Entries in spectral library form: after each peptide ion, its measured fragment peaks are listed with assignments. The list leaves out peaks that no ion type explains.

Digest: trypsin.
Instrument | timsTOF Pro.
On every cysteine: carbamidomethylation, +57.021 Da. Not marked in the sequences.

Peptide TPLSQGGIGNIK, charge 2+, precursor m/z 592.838
- 312.192 / 7% (b3)
- 431.264 / 27% (y4)
- 544.345 / 15% (y5)
- 641.326 / 10% (b7)
- 658.390 / 60% (y7)
- 769.418 / 20% (y8-NH3)
- 786.445 / 28% (y8)
- 856.457 / 13% (y9-NH3)
- 873.480 / 100% (y9)
- 986.568 / 51% (y10)
- 1083.622 / 43% (y11)
- 1184.667 / 42% (precursor)
Confidence: 99%

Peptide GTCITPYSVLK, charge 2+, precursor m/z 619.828
- 301.098 / 34% (b3-H2O)
- 319.110 / 11% (b3)
- 330.146 / 4% (internal PYS-H2O)
- 348.157 / 8% (internal PYS)
- 375.174 / 7% (internal TCI)
- 446.303 / 16% (y4)
- 449.205 / 10% (internal TPYS)
- 533.241 / 7% (b5)
- 609.357 / 5% (y5)
- 706.412 / 89% (y6)
- 789.455 / 9% (y7-H2O)
- 790.422 / 4% (y7-NH3)
- 807.461 / 100% (y7)
- 920.549 / 30% (y8)
- 1080.583 / 10% (y9)
Confidence: 99%

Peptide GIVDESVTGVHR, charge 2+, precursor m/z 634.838
- 270.185 / 6% (b3)
- 312.180 / 8% (y2)
- 385.208 / 7% (b4)
- 468.271 / 25% (y4)
- 540.777 / 4% (y10-H2O^2+)
- 549.784 / 11% (y10^2+)
- 550.288 / 13% (y10^2+ 13C)
- 569.317 / 63% (y5)
- 573.288 / 7% (a6)
- 583.270 / 5% (b6-H2O)
- 601.289 / 5% (b6)
- 668.387 / 44% (y6)
- 737.410 / 6% (y7-H2O)
- 738.390 / 6% (y7-NH3)
- 755.418 / 92% (y7)
- 866.446 / 9% (y8-H2O)
- 884.463 / 51% (y8)
- 981.472 / 17% (y9-H2O)
- 999.490 / 100% (y9)
- 1098.561 / 48% (y10)
- 1268.666 / 32% (precursor)
Confidence: 99%

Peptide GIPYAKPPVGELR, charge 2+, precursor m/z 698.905
- 288.206 / 4% (y2)
- 417.248 / 3% (y3)
- 460.259 / 13% (internal PYAK)
- 474.277 / 6% (y4)
- 480.249 / 4% (internal PPVGE)
- 483.799 / 4% (y9^2+)
- 750.415 / 5% (y7-NH3)
- 767.444 / 48% (y7)
- 966.582 / 7% (y9)
- 1129.647 / 16% (y10)
- 1226.696 / 100% (y11)
- 1396.806 / 56% (precursor)
Confidence: 99%

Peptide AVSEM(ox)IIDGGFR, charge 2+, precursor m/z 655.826
- 379.215 / 15% (y3)
- 387.189 / 20% (b4)
- 551.258 / 83% (y5)
- 570.778 / 20% (y10^2+)
- 629.301 / 14% (b6-H2O)
- 664.346 / 100% (y6)
- 777.429 / 58% (y7)
- 860.464 / 18% (y8-CH4SO)
- 861.469 / 18% (y8-CH4SO 13C)
- 924.469 / 48% (y8)
- 1122.553 / 15% (y10-H2O)
- 1140.544 / 17% (y10)
Confidence: 99%